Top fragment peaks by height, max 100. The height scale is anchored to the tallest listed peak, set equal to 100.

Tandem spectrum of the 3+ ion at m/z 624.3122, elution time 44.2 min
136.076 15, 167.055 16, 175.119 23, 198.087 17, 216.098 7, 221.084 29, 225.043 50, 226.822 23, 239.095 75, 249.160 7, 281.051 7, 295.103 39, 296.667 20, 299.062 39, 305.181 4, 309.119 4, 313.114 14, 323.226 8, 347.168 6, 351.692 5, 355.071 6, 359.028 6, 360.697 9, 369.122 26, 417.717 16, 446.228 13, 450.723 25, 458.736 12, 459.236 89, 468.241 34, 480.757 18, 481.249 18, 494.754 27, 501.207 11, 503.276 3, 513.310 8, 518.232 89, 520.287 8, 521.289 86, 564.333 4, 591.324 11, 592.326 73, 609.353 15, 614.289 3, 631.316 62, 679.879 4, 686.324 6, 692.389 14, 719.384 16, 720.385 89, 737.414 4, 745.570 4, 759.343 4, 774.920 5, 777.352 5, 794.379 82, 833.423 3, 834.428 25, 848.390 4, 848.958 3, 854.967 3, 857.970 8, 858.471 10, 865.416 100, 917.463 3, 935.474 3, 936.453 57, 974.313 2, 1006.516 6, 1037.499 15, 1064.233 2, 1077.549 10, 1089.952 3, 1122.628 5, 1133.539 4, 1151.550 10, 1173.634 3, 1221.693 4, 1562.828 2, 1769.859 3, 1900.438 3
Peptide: [TMTpro]-TDAQNTAAYIGNGDR
Estimated probability: 0.99
PTMs: a TMTpro tag on the N-terminus
Monoisotopic mass: 1869.9142 Da
Measured neutral mass: 1869.915 Da
Marked peaks:
imm(Y): 136.076
y1+: 175.119
NT-H2O internal: 198.087
NT internal: 216.098
y3+: 347.168
y5-NH3+: 501.207
b2-H2O+: 503.276
y5+: 518.232
b2+: 521.289
a3+: 564.333
b3+: 592.326
y6-NH3+: 614.289
y6+: 631.316
a4+: 692.389
b4+: 720.385
y7-NH3+: 777.352
y7+: 794.379
b5+: 834.428
y8-NH3+: 848.390
y8+: 865.416
b6-H2O+: 917.463
b6+: 935.474
y9+: 936.453
b7+: 1006.516
y10+: 1037.499
b8+: 1077.549
y11-H2O+: 1133.539
y11+: 1151.550

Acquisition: Enzyme: trypsin. Data were collected on Orbitrap Fusion Lumos.